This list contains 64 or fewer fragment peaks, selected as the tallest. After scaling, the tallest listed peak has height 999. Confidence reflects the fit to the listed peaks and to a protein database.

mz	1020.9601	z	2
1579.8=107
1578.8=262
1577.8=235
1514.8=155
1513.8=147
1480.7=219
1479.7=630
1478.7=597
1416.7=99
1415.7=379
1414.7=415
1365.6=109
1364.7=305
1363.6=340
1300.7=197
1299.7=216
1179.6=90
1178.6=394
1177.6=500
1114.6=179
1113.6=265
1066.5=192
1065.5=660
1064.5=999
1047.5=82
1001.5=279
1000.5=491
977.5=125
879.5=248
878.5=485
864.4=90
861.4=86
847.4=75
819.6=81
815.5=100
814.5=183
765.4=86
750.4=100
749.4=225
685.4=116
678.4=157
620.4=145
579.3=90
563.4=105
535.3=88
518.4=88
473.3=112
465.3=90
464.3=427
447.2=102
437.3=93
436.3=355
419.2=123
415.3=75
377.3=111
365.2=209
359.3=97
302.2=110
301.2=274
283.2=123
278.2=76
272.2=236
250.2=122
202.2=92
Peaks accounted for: 272.2 -> y2, 283.2 -> b3-H2O, 301.2 -> b3, 359.3 -> y3, 436.3 -> a4, 447.2 -> b4-NH3, 464.3 -> b4, 465.3 -> b4 isotope, 473.3 -> y4, 535.3 -> a5, 563.4 -> b5, 620.4 -> y5, 678.4 -> b6, 749.4 -> y6, 750.4 -> y6 isotope, 847.4 -> b7-NH3, 861.4 -> y7-NH3, 864.4 -> b7, 878.5 -> y7, 879.5 -> y7 isotope, 977.5 -> b8, 1047.5 -> y8-NH3, 1064.5 -> y8, 1065.5 -> y8 isotope, 1177.6 -> y9, 1178.6 -> y9 isotope, 1363.6 -> y10, 1364.7 -> y10 isotope, 1478.7 -> y11, 1479.7 -> y11 isotope, 1577.8 -> y12, 1578.8 -> y12 isotope
Top hit: VSNYVDWLWEEM(ox)NSPR
Match confidence: 0.99
Bonds covered: 12 of 15
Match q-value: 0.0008
Measured neutral mass: 2039.906 Da

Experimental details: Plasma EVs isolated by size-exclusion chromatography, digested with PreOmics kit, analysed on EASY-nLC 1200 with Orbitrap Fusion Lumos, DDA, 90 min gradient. Recorded for this sample: material: plasma extracellular vesicles. The peptides result from digestion with trypsin. The measurements used Orbitrap Fusion Lumos as the mass spectrometer and HCD for fragmentation. Fragments were measured at unit resolution, so match them within 0.5 m/z.